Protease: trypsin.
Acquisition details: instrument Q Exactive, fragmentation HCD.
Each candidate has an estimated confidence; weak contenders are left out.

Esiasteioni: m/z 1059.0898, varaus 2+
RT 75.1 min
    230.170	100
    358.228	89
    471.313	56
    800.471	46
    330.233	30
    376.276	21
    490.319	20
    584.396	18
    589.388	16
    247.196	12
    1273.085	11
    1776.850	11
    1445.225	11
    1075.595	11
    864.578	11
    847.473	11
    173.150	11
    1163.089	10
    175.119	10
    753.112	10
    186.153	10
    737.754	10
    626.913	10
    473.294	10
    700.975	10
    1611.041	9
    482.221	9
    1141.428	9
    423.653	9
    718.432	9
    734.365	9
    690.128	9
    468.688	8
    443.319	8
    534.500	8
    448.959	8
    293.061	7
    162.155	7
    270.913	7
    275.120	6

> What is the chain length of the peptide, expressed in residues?
It has 14 residues.

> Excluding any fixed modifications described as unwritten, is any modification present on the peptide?
Yes, the peptide is modified: a TMT 6/10/11-plex tag on the N-terminus and a TMT 6/10/11-plex tag on K14.

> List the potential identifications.
[TMT6plex]-QLLTDLEEVEEVNK[TMT6plex]
Match probability: 0.99

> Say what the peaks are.
cleaved tag: 230.170
a(1): 330.233
b(1): 358.228
y(1): 376.276
a(2): 443.319
b(2): 471.313
y(2)-NH3: 473.294
y(2): 490.319
b(3): 584.396
y(3): 589.388
y(4): 718.432
b(5): 800.471
y(5): 847.473